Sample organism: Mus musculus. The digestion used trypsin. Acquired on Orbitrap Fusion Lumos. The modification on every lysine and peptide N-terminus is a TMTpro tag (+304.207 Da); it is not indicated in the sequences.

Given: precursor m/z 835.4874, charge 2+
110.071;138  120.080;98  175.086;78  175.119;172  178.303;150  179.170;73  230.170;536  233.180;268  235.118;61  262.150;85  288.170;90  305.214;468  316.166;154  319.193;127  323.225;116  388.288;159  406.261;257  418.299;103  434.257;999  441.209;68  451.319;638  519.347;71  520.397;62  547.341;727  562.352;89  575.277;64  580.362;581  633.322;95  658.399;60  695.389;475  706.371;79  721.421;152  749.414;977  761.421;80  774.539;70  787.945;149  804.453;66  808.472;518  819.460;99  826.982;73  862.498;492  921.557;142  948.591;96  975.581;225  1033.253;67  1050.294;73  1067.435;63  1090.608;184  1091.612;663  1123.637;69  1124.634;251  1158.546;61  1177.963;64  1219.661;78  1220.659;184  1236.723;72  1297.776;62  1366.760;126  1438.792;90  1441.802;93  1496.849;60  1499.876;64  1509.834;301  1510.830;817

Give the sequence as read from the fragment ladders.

For precursor m/z 835.4874 and charge 2+: neutral mass 1668.960 Da.

y series, C-terminal end first, starting from the mass of water plus a proton (19.018):
y1 451.319: +432.301 = K(+304.21)
y2 580.362: +129.043 = E
y3 695.389: +115.027 = D
y4 808.472: +113.083 = L/I
y5 921.557: +113.085 = L/I
y ion 1123.637: +202.080 = a gap, perhaps A + M, or C + V, or T + T
y ion 1236.723: +113.086 = L/I
Subtract the last y ion from the whole peptide (MH+): 433.24 = E with the terminal +304.21

Starting from a proton (1.007), the b series reads from the N-terminus:
b1 434.257: +433.250 = E with the terminal +304.21
b2 547.341: +113.084 = L/I
b ion 749.414: +202.073 = a gap, perhaps A + M, or C + V, or D + S
b ion 862.498: +113.084 = L/I
b ion 975.581: +113.083 = L/I
b ion 1090.608: +115.027 = D
b ion 1219.661: +129.053 = E
From the final b ion to the full peptide (MH+, water subtracted): 432.30 = K(+304.21)

So far the sequence reads EL{202.073}LLDEK, with masses in place of the unread parts. L stands for leucine or isoleucine, which have the same mass.

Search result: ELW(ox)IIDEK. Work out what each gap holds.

202.073 = W(ox) (calculated 202.074)
The peptide's calculated mass is 1668.958 Da.

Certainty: strong, 90%
What each peak is: 288.17 -> internal LW(ox)-CO | 305.21 -> intact tag | 316.17 -> internal LW(ox) | 406.26 -> a1 | 434.26 -> b1 | 451.32 -> y1 | 519.35 -> a2 | 547.34 -> b2 | 562.35 -> y2-H2O | 580.36 -> y2 | 695.39 -> y3 | 721.42 -> a3 | 749.41 -> b3 | 808.47 -> y4 | 862.50 -> b4 | 921.56 -> y5 | 975.58 -> b5 | 1090.61 -> b6 | 1123.64 -> y6 | 1219.66 -> b7 | 1236.72 -> y7